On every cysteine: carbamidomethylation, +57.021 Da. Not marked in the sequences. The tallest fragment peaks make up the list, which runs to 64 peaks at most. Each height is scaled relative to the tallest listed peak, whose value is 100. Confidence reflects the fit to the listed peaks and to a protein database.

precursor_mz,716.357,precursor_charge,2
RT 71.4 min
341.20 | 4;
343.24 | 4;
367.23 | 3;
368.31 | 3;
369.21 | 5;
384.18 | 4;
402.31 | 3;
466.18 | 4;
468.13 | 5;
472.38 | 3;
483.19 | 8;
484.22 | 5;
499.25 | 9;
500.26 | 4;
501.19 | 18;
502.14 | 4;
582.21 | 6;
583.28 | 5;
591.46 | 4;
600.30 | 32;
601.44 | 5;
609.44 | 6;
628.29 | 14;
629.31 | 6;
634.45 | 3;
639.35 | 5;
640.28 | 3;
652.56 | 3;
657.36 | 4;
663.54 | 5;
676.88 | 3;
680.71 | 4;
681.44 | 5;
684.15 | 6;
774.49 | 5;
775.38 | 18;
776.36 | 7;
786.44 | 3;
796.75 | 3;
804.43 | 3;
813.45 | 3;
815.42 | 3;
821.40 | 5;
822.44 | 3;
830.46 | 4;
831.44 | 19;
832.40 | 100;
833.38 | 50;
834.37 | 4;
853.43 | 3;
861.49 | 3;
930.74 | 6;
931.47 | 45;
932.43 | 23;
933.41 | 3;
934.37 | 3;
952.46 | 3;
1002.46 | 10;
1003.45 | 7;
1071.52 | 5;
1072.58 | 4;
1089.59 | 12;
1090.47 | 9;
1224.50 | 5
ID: VDQSAVGFEYQGK[+4.0251], probability 99%
Modifications: a SILAC label on K13
Calculated mass: 1430.6980 Da
Share of listed intensity explained: 70%
Bonds covered: 8 of 12
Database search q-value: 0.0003
Protein match: Src substrate cortactin (CTTN, Q14247)
Peak identities: [(343.24, "b3"), (483.19, "b5-H2O"), (499.25, "y4"), (500.26, "y4 13C"), (501.19, "b5"), (502.14, "b5 13C"), (582.21, "b6-H2O"), (600.30, "b6"), (601.44, "b6 13C"), (628.29, "y5"), (639.35, "b7-H2O"), (657.36, "b7"), (775.38, "y6"), (786.44, "b8-H2O"), (804.43, "b8"), (815.42, "y7-NH3"), (832.40, "y7"), (833.38, "y7 13C"), (931.47, "y8"), (932.43, "y8 13C"), (1002.46, "y9"), (1003.45, "y9 13C"), (1071.52, "y10-H2O"), (1089.59, "y10"), (1090.47, "y10 13C"), (1224.50, "b11")]

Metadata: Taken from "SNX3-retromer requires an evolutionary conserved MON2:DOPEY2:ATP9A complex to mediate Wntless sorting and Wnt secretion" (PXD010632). The sample was prepared from Homo sapiens. Recorded for this sample: strain: RPE-1; material: cell lysate; extract: GFP nanotrap immunoprecipitation; silac channels: GFP (light), GFP-SNX3 (medium), GFP-SNX12 (heavy). Proteolytic enzyme: trypsin. For these measurements the instrument was LTQ Orbitrap Velos and fragmentation was done by CID. Fragments were measured at unit resolution, so match them within 0.5 m/z.